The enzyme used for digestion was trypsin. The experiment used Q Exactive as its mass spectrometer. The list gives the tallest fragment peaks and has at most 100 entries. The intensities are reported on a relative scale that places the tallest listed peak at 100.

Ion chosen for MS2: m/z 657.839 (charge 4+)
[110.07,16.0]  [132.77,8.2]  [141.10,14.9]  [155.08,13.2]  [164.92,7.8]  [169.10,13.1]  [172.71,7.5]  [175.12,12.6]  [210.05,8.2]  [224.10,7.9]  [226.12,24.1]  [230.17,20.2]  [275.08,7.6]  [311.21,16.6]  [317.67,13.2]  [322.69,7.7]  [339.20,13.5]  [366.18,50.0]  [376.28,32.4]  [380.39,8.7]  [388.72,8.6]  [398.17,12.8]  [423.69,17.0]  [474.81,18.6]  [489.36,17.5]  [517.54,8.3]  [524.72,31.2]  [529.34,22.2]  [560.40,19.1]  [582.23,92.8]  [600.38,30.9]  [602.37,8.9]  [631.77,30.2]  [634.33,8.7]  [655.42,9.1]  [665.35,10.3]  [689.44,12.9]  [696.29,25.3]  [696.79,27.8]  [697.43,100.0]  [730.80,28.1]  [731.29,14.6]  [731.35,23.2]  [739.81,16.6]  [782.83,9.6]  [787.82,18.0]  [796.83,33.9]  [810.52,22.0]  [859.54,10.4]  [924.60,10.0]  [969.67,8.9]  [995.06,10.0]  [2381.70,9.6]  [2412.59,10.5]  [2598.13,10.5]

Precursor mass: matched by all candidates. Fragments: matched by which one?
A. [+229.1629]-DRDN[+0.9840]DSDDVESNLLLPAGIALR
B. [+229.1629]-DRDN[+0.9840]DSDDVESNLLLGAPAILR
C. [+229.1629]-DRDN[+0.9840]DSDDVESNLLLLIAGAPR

A.

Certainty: very high, 98%
Peak annotations: 175.12 = y1; 529.34 = y5; 600.38 = y6; 697.43 = y7; 810.52 = y8; 731.35 = b4; 366.18 = b4^2; 423.69 = b5^2; 524.72 = b7^2; 582.23 = b8^2; 631.77 = b9^2; 696.29 = b10^2; 739.81 = b11^2; 796.83 = b12^2; 730.80 = b11-H2O^2; 731.29 = b11-NH3^2; 787.82 = b12-H2O^2; 141.10 = internal-PA-CO; 169.10 = internal-PA; 226.12 = internal-PAG; 339.20 = internal-LPAG; 230.17 = whole tag; 696.79 = b10^2 isotope